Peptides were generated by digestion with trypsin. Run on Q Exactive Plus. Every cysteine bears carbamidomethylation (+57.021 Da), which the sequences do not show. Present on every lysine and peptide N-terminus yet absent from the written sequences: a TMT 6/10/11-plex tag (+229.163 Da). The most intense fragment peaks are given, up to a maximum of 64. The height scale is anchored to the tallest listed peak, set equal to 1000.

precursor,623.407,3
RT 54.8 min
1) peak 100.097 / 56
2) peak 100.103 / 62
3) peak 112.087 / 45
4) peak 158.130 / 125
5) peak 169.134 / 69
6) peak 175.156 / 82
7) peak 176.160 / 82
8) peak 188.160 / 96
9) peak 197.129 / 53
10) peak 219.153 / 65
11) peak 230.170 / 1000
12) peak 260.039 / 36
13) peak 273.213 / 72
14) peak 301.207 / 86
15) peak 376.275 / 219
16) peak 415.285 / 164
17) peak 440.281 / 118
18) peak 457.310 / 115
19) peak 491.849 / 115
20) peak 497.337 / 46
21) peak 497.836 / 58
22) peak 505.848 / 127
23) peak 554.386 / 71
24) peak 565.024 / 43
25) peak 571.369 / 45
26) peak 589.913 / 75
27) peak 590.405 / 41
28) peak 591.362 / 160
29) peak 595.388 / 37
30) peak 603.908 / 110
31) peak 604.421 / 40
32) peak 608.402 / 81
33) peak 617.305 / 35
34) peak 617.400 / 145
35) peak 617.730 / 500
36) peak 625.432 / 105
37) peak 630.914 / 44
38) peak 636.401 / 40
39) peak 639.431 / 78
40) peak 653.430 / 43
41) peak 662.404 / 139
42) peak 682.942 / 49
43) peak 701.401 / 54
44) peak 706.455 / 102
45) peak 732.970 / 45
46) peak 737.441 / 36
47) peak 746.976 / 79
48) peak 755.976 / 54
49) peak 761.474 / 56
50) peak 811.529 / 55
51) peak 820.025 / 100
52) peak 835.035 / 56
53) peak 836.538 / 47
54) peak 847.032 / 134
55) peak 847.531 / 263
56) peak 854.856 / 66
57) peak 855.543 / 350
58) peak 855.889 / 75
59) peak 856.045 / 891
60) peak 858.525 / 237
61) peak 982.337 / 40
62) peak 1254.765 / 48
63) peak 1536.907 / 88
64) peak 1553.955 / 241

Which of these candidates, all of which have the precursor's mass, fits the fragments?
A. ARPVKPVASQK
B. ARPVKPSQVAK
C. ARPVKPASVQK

The answer is ARPVKPVASQK, option A. Matched b and y ion counts: 15 for A, 10 for B and 11 for C.

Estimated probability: 99%
Peaks accounted for: y1+ at 376.275, y3+ at 591.362, y4+ at 662.404, y5+ at 761.474, y6+ at 858.525, y7++ at 608.402, y9++ at 706.455, b1+ at 301.207, b2+ at 457.310, b4+ at 653.430, b5++ at 505.848, b7++ at 603.908, b8++ at 639.431, b9++ at 682.942, b10++ at 746.976, b2-NH3+ at 440.281, b4-NH3+ at 636.401, b5-NH3++ at 497.337, b7-NH3++ at 595.388, b8-NH3++ at 630.914, a1+ at 273.213, a4+ at 625.432, precursor-H2O+++ at 617.400, precursor-NH3+++ at 617.730, int PVK at 554.386, imm. R-NH3 at 112.087, tag ion at 230.170